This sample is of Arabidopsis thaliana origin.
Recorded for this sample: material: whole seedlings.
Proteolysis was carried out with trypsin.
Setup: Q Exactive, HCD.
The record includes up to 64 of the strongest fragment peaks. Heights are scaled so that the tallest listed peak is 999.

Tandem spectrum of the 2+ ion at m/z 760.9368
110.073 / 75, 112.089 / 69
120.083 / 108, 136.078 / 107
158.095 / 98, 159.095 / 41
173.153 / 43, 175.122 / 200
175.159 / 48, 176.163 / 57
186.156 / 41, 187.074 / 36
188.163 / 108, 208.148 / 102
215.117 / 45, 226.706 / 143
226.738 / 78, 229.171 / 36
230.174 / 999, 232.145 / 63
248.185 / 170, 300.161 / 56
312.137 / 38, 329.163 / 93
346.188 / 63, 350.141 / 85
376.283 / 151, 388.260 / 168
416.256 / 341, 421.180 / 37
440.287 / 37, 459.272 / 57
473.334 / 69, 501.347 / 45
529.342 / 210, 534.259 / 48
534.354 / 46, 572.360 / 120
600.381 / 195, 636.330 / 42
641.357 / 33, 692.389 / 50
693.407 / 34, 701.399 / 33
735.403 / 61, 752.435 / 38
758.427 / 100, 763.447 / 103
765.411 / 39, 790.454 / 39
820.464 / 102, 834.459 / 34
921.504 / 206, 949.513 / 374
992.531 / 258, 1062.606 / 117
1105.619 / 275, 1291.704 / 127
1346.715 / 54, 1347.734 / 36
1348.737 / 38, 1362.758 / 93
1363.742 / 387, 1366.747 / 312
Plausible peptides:
1) [+229.1629]-WLAYGEIINGR | very strong, 99%
Modifications: a TMT 6/10/11-plex tag on the N-terminus | Calculated mass: 1519.8350 Da | Error: +15.8 ppm | Measured neutral mass: 1519.859 Da | Order not fixed by the main ion series: none
Annotation: immonium R-NH3 = 112.089, immonium Y = 136.078, y1-NH3 = 158.095, immonium W = 159.095, y1 = 175.122, int(GE) = 187.074, y2-NH3 = 215.117, intact tag = 230.174, y2 = 232.145, int(GEI) = 300.161, y3-NH3 = 329.163, y3 = 346.188, int(YGE) = 350.141, a1 = 388.260, b1 = 416.256, int(AYGE) = 421.180, y4 = 459.272, a2 = 501.347, b2 = 529.342, y5 = 572.360, b3 = 600.381, y6 = 701.399, y7 = 758.427, b4 = 763.447, b5 = 820.464, y8 = 921.504, b6 = 949.513, y9 = 992.531, b7 = 1062.606, y10 = 1105.619
Likely interfering peptide: [+229.1629]-SDGFVVQTGDPEGPAEGFIDPSTEK[+229.1629] [z=4] - y1 = 376.283, b4 = 636.330, y4 = 693.407, b5 = 735.403, y5 = 790.454, b6 = 834.459